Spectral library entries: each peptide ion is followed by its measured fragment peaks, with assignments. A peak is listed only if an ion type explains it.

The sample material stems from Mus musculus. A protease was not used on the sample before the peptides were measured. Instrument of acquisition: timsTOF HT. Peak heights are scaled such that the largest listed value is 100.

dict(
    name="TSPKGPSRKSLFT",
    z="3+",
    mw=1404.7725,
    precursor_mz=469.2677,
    ms2=[(992.556, 6, "y9"), (652.872, 12, "y12++"), (643.861, 18, "b12++"), (609.355, 100, "y11++"), (600.850, 12, "y11-NH3++"), (570.332, 15, "b11++"), (561.328, 24, "b11-H2O++"), (560.824, 23, "y10++"), (513.795, 11, "b10++"), (496.784, 8, "y9++"), (463.594, 10, "parent-NH3+++"), (461.265, 5, "b9-H2O++"), (435.581, 7, "y12+++"), (414.243, 13, "b4"), (406.573, 37, "y11+++")]
)
How sure: 0.99